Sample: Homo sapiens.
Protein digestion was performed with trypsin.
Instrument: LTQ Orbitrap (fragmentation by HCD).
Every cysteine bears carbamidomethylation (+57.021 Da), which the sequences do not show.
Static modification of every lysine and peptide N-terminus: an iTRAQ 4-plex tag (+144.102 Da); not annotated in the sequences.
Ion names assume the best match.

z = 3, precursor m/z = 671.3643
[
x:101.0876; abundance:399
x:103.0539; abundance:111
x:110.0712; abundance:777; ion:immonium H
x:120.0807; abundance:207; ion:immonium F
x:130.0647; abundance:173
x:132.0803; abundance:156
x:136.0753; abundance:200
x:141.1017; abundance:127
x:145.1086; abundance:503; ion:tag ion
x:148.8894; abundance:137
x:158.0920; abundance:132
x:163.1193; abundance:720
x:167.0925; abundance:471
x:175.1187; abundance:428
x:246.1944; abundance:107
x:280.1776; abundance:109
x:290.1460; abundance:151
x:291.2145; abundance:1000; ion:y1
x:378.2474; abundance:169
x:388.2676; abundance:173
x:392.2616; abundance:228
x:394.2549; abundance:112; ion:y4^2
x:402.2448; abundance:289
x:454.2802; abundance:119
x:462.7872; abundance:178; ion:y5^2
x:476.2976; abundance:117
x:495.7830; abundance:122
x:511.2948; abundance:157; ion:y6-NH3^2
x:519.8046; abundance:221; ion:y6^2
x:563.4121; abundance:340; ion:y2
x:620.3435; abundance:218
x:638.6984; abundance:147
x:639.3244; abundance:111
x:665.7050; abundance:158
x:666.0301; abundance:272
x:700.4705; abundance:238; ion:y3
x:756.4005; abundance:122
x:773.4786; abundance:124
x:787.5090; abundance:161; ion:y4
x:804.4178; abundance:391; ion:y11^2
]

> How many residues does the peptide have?
13 residues long.

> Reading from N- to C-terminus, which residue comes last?
K (lysine).

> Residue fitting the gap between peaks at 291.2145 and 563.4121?
The observed gap, 272.1976, agrees with the residue mass of lysine (K) with an iTRAQ 4-plex tag, 272.1970.

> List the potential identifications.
{"IFPGNWDNHSHKK": "99%"}